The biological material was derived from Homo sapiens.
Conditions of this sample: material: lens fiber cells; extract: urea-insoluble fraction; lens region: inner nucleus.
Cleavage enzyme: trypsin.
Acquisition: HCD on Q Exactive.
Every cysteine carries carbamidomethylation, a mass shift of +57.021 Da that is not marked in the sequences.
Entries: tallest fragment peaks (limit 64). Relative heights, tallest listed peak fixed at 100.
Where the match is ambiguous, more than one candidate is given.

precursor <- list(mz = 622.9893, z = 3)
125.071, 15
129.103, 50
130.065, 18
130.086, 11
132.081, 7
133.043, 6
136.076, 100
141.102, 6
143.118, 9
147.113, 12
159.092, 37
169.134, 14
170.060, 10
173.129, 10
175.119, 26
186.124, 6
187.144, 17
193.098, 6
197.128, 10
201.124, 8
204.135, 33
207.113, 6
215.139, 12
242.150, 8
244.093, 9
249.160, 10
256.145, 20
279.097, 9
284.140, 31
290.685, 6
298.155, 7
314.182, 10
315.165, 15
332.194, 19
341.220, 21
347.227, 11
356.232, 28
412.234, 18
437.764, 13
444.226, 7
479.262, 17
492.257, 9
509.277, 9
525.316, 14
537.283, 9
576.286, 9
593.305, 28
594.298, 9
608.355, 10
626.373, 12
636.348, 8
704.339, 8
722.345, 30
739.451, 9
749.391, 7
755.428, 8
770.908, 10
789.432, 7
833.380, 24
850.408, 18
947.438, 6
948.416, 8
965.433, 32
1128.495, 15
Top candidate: PWKITIYDQENFQGK
Estimated confidence: high, 99%
Other candidates: nothing close
Calculated mass: 1865.9312 Da
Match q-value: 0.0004
From protein: Beta-crystallin A3 (CRYBA1, P05813)
Location: 30-44
Protein's organism: Homo sapiens
Cleavage: one end was not made by the enzyme
Fragment matches: [(136.076, "Imm-Y"), (129.103, "y1-H2O+"), (159.092, "Imm-W"), (204.135, "y2+"), (965.433, "y8+"), (284.140, "b2+"), (722.345, "y6+"), (593.305, "y5+"), (833.380, "y7-NH3+"), (256.145, "a2+"), (332.194, "y3+"), (850.408, "y7+"), (412.234, "b3+"), (187.144, "int IT-CO"), (479.262, "y4+"), (1128.495, "y9+"), (315.165, "y3-NH3+"), (525.316, "b4+"), (147.113, "y1+"), (215.139, "int IT"), (626.373, "b5+"), (130.086, "y1-NH3+"), (608.355, "b5-H2O+"), (314.182, "y3-H2O+"), (197.128, "int IT-H2O"), (244.093, "int DQ"), (279.097, "int YD"), (739.451, "b6+"), (509.277, "b8++"), (704.339, "y6-H2O+"), (948.416, "y8-NH3+"), (186.124, "y2-H2O+")]